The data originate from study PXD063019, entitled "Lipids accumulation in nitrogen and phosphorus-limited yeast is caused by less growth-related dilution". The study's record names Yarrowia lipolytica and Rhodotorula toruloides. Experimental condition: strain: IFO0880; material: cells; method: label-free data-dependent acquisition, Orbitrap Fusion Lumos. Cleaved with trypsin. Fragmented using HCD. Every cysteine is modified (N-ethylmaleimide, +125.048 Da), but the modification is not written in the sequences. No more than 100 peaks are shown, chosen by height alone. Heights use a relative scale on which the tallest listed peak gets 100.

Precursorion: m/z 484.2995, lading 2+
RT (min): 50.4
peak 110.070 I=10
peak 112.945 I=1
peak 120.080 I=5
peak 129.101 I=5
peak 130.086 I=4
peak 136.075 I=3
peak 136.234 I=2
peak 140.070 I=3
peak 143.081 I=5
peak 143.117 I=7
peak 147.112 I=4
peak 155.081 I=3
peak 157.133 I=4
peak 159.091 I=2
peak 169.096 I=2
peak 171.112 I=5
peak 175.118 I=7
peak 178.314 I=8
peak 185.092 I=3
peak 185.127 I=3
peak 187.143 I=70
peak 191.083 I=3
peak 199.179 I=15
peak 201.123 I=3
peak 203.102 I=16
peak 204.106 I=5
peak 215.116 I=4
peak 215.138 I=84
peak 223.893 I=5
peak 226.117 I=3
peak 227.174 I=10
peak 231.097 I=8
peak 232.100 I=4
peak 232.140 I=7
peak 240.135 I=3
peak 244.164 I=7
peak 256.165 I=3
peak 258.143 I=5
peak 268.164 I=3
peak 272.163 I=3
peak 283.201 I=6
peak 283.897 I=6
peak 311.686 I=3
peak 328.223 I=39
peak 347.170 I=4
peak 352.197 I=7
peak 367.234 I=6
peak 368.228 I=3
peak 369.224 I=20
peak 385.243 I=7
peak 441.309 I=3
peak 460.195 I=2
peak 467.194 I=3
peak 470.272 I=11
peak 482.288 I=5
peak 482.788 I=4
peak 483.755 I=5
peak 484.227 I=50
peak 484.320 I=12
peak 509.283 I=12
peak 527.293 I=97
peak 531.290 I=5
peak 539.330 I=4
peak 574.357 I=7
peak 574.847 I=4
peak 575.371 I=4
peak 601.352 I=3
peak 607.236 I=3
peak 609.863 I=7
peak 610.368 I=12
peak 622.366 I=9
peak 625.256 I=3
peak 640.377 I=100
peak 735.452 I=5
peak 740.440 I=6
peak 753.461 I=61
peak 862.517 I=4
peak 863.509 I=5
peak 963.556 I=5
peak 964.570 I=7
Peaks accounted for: {"175.118": "y1 +R", "369.224": "y3 +PP", "470.272": "y4 +T", "527.293": "y5 +G", "640.377": "y6 +L", "753.461": "y7 +I", "215.138": "b2 +TL", "328.223": "b3 +I", "441.309": "b4 +L", "352.197": "y3-NH3", "509.283": "y5-H2O", "622.366": "y6-H2O", "311.686": "y6-H2O++", "735.452": "y7-H2O", "368.228": "y7-H2O++", "187.143": "a2", "143.117": "LG-CO internal", "171.112": "LG internal", "199.179": "LI-CO internal", "227.174": "LI internal", "385.243": "ILGT internal"}
Candidate: TLILGTPPR (confident, 99%)
Precursor mass error: -1.8 ppm; Bond coverage: 6 of 8; Termini: one end was not made by the enzyme